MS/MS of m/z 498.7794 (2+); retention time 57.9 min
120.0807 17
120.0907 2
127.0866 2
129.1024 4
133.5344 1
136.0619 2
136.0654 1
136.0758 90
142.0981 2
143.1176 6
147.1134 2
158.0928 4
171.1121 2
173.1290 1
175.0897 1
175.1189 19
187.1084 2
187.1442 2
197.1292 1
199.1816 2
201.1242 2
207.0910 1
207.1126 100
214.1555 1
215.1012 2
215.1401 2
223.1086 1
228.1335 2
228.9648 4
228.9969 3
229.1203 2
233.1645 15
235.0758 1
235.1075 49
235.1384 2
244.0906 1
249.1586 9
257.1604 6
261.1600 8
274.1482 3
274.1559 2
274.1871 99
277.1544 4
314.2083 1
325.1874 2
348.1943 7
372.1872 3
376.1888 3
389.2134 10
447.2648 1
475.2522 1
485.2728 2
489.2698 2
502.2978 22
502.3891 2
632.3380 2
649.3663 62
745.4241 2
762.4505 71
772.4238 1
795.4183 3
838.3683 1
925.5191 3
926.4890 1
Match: no peptide assigned
Measured neutral mass: 995.544 Da

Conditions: Experimental condition: organism: Metallosphaera javensis and Candidatus Micrarchaeota ARM-1; material: whole cells; treatment: co-culture with symbiont ARM-1. The enzyme used for digestion was trypsin. For these measurements the instrument was Orbitrap Exploris 480 and fragmentation was done by HCD.